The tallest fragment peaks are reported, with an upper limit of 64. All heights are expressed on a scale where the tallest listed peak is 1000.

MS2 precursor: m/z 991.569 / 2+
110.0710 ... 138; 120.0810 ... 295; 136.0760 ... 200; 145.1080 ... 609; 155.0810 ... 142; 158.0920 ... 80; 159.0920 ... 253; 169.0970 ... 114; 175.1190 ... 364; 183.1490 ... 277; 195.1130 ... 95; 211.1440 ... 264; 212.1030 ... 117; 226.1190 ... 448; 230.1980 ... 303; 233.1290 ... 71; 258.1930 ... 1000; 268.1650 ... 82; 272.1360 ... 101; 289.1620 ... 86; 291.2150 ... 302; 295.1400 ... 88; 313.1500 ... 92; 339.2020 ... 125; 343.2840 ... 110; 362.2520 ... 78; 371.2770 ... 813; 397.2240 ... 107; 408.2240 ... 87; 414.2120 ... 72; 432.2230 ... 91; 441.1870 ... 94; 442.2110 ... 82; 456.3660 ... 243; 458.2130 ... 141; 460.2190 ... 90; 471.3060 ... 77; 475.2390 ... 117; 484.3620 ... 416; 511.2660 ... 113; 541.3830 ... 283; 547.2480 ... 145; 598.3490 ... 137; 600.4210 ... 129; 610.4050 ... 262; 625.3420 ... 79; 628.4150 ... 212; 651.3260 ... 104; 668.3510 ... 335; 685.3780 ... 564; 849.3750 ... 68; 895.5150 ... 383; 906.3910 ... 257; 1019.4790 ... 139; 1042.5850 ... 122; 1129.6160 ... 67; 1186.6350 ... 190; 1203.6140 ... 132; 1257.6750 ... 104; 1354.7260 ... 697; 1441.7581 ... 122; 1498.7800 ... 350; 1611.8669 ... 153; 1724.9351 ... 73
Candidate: (itraq4)-LLLGSPAGSFPIPLWNR
Chance of being right: 99%
Close rivals: none found
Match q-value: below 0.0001
Precursor neutral mass: 1981.123 Da
Residues whose order the peaks leave open: P11-I12, P13-L14
Fragment matches:
175.1190  y1
289.1620  y2
475.2390  y3
685.3780  y5
895.5150  y7
1042.5850  y8
1129.6160  y9
1186.6350  y10
1257.6750  y11
1354.7260  y12
1441.7581  y13
1498.7800  y14
1611.8669  y15
1724.9351  y16
258.1930  b1
371.2770  b2
484.3620  b3
541.3830  b4
628.4150  b5
158.0920  y1-NH3
272.1360  y2-NH3
458.2130  y3-NH3
668.3510  y5-NH3
610.4050  b5-H2O
230.1980  a1
343.2840  a2
456.3660  a3
600.4210  a5
169.0970  int. PA
183.1490  int. PI-CO
211.1440  int. PI
226.1190  int. PAG
313.1500  int. GSPA
397.2240  int. PLW
414.2120  int. LWN
460.2190  int. PAGSF
511.2660  int. PLWN
120.0810  Imm-F
159.0920  Imm-W
145.1080  whole tag

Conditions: Biological source: Mus musculus. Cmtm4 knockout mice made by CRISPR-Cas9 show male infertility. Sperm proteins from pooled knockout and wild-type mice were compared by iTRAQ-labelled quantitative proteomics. Sample conditions: material: sperm; itraq mix: Cmtm4 knockout and wild type. enzyme=trypsin. Instrument = Q Exactive.